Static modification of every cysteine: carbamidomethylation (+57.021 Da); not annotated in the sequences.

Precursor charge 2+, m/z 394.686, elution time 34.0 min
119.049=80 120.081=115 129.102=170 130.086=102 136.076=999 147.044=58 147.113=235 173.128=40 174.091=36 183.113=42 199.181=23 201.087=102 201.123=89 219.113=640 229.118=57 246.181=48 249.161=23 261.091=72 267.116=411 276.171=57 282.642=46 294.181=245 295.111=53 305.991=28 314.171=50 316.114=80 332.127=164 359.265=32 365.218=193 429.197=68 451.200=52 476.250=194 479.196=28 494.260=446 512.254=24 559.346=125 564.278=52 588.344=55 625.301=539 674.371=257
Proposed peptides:
- YMEAFK (99%)
Modified residues: none | Molecular formula: C37H53N7O10S | Intensity explained: 78% | Bond coverage: 5 of 5 | Protein's organism: Homo sapiens | Observed mass: 787.357 Da
Explained peaks: 147.113 -> y1 | 294.181 -> y2 | 365.218 -> y3 | 494.260 -> y4 | 625.301 -> y5 | 295.111 -> b2 | 129.102 -> y1-H2O | 130.086 -> y1-NH3 | 276.171 -> y2-H2O | 476.250 -> y4-H2O | 267.116 -> a2 | 201.087 -> int(EA) | 219.113 -> int(AF) | 261.091 -> int(ME) | 332.127 -> int(MEA) | 479.196 -> int(MEAF) | 120.081 -> imm. F | 136.076 -> imm. Y

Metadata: Derived from Homo sapiens. The digesting enzyme was trypsin. Fragmentation mode: HCD.